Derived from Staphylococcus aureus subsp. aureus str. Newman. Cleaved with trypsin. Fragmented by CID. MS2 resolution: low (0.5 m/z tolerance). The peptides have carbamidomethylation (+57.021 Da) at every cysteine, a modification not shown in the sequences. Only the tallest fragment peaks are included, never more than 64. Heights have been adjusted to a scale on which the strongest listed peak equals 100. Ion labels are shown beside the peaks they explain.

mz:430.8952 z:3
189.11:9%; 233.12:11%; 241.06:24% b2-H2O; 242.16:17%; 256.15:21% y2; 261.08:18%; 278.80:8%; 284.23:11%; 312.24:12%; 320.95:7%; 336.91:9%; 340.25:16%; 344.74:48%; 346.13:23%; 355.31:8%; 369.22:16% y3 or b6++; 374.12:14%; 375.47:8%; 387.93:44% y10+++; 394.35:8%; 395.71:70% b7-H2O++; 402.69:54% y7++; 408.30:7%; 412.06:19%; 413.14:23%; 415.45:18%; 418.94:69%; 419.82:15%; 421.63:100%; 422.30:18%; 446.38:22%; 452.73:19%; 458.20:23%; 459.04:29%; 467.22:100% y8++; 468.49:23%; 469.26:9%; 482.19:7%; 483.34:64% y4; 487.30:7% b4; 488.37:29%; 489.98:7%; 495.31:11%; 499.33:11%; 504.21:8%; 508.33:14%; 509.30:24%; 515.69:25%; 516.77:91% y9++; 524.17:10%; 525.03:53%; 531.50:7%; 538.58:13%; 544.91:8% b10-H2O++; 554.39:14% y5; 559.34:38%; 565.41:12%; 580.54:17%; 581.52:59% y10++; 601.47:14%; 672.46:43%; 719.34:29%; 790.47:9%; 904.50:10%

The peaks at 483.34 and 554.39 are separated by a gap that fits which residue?
They sit 71.05 apart, and that matches alanine (A) (residue mass 71.04).

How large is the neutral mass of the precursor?
1289.664 Da, found by subtracting 1.00728 from the m/z and multiplying the difference by 3.

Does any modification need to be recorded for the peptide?
Yes. Reportable: a heavy SILAC label on R11.

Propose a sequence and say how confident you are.
EEVEHIANLAR[Label:13C(6)15N(4)]
Reliability: 99%
Competing matches: none in contention

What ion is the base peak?
Ion: y8++. m/z: 467.22. Corresponds to the last 8 residues (EHIANLAR), charge 2+.